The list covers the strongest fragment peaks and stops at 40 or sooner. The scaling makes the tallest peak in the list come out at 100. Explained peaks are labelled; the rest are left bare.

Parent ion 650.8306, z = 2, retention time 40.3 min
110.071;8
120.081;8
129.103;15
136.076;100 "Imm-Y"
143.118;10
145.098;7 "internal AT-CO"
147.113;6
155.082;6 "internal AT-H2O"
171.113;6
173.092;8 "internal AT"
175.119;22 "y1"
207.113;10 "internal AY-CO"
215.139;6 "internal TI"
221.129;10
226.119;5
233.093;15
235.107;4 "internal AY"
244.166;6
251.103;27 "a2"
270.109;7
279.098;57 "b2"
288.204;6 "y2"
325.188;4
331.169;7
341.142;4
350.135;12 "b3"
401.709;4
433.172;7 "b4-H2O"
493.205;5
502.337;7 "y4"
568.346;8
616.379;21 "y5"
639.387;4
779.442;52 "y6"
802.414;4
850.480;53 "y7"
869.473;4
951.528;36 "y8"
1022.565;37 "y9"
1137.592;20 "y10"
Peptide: YDATAYNTILR
Assignment confidence: 0.99
Theoretical neutral mass: 1299.6459 Da
Precursor error: +0.6 ppm
Backbone bonds with an ion: 9 of 10
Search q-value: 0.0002
Residues the ladder does not order: T8-I9

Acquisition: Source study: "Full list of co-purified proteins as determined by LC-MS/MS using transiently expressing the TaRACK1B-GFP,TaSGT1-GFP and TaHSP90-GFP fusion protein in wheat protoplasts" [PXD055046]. This one is from Triticum aestivum. Sample conditions: material: protoplasts; genotype: transient expression of TaSGT1-GFP; treatment: bait TaSGT1-GFP; time: 16 h after transfection; extract: immunoprecipitation eluate. For digestion, trypsin was used. Acquired with HCD fragmentation.